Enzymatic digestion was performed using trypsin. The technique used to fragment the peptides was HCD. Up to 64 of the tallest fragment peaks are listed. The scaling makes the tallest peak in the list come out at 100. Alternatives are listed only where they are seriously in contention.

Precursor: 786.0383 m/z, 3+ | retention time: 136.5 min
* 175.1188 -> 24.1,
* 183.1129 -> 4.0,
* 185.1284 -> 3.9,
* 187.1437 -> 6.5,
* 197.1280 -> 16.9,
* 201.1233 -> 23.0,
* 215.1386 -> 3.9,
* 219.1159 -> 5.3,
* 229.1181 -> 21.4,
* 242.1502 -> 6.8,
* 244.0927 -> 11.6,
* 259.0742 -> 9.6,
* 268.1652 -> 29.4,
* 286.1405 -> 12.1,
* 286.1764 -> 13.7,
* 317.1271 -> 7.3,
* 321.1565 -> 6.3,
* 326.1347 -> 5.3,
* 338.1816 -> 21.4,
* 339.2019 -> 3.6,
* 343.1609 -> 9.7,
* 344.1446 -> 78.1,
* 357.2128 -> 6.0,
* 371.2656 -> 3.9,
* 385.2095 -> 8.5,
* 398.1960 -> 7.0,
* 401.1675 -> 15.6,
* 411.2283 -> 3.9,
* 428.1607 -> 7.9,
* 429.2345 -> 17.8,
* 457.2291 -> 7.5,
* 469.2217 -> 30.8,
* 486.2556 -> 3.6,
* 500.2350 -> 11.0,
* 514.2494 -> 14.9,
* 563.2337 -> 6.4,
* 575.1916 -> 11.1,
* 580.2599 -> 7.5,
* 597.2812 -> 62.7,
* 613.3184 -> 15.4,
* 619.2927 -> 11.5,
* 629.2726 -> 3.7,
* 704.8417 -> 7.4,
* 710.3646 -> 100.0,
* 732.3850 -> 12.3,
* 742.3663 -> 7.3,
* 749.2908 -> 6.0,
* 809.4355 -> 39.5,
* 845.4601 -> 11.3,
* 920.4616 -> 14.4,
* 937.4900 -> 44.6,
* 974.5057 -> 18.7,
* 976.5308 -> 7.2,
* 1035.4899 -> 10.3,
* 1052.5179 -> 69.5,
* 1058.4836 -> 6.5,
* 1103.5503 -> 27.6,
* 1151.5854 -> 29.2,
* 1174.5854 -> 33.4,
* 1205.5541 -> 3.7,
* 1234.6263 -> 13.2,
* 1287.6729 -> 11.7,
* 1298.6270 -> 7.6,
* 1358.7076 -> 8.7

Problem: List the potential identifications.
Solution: {"LDDIGVEGMQM[+15.9949]VDQVIQMYR": "98%"}

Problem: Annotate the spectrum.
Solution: 710.3646 -> y5, 344.1446 -> b3, 1052.5179 -> y8, 597.2812 -> y4, 937.4900 -> y7, 809.4355 -> y6, 469.2217 -> y3, 1151.5854 -> y9, 175.1188 -> y1, 201.1233 -> a2, 338.1816 -> y2, 229.1181 -> b2, 429.2345 -> a4, 401.1675 -> internal DDIG, 613.3184 -> b6, 514.2494 -> b5, 920.4616 -> y7-NH3, 1234.6263 -> y10-CH4SO, 286.1405 -> internal DIG, 244.0927 -> internal DQ, 1035.4899 -> y8-NH3, 343.1609 -> internal VDQ, 385.2095 -> internal DIGV, 1298.6270 -> y10, 457.2291 -> b4, 580.2599 -> y4-NH3, 704.8417 -> y11-H2O++, 742.3663 -> b7, 317.1271 -> internal GMQ, 242.1502 -> internal IQ, 1058.4836 -> b10, 321.1565 -> y2-NH3, 326.1347 -> b3-H2O, 486.2556 -> a5